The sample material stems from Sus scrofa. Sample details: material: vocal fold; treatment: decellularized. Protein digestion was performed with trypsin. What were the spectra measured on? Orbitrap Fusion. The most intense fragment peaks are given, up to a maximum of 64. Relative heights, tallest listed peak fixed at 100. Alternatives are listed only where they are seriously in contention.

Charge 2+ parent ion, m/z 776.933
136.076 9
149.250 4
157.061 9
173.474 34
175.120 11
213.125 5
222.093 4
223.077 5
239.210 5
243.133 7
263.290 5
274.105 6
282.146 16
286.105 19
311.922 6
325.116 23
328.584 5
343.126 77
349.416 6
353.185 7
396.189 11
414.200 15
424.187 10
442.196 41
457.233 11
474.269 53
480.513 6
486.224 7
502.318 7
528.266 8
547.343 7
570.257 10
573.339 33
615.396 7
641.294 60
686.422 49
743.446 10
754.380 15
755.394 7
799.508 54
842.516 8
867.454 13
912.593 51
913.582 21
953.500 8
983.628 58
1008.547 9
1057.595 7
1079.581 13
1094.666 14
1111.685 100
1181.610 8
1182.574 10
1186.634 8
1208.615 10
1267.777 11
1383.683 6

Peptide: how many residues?
14 residues in total.

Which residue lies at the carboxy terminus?
Arginine, written R.

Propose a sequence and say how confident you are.
[+27.9949]-QEGVQALILVGLER
Confidence in the match: 90%

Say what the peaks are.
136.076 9 unknown
149.250 4 unknown
157.061 9 b1
173.474 34 unknown
175.120 11 y1
213.125 5 unknown
222.093 4 unknown
223.077 5 unknown
239.210 5 unknown
243.133 7 internal LE
263.290 5 unknown
274.105 6 unknown
282.146 16 unknown
286.105 19 b2
311.922 6 unknown
325.116 23 b3-H2O
328.584 5 unknown
343.126 77 b3
349.416 6 unknown
353.185 7 unknown
396.189 11 unknown
414.200 15 a4
424.187 10 b4-H2O
442.196 41 b4
457.233 11 unknown
474.269 53 y4
480.513 6 unknown
486.224 7 unknown
502.318 7 unknown
528.266 8 unknown
547.343 7 y10-H2O++
570.257 10 b5
573.339 33 y5
615.396 7 unknown
641.294 60 b6
686.422 49 y6
743.446 10 unknown
754.380 15 b7
755.394 7 unknown
799.508 54 y7
842.516 8 unknown
867.454 13 b8
912.593 51 y8
913.582 21 unknown
953.500 8 unknown
983.628 58 y9
1008.547 9 unknown
1057.595 7 unknown
1079.581 13 unknown
1094.666 14 y10-NH3
1111.685 100 y10
1181.610 8 unknown
1182.574 10 unknown
1186.634 8 unknown
1208.615 10 unknown
1267.777 11 y12
1383.683 6 unknown

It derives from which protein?
Collagen alpha-3(VI) chain (COL6A3, A0A8D0XST9), residues 1970 to 1983 (other genes whose proteins hold it: 85).

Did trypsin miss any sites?
No, none.

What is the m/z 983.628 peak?
The peak at m/z 983.628 comes from y9, that is, the last 9 residues (ALILVGLER), charge 1+.